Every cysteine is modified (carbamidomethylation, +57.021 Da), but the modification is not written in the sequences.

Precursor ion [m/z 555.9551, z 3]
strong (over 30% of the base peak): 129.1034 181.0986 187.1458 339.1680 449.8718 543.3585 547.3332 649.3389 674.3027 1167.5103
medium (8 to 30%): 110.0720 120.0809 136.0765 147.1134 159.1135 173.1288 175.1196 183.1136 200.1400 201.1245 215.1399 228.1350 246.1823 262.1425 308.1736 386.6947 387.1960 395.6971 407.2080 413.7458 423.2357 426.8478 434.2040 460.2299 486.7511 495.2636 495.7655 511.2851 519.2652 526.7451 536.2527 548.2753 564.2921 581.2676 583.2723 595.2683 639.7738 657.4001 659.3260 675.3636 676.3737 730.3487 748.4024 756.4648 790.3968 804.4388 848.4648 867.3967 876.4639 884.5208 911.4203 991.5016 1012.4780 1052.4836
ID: RFNEKDQVLETMR
How sure: 0.99
Modified residues: none; Molecular formula: C70H116N22O23S; Precursor mass error: +7.8 ppm; Share of listed intensity explained: 18%; Cleavages seen: 7 of 12; Stretches of unproven order: R1-K5, T11-M12
Identified fragments: imm F at 120.0809, y1 at 175.1196, b6-H2O(2+) at 386.6947, b6(2+) at 395.6971, y3 at 407.2080, y4 at 536.2527, y5 at 649.3389, b5 at 675.3636, y6 at 748.4024, b6 at 790.3968, y7 at 876.4639, y8 at 991.5016

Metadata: For digestion, trypsin was used. Instrument used: Orbitrap Fusion Lumos. Fragmentation used: HCD.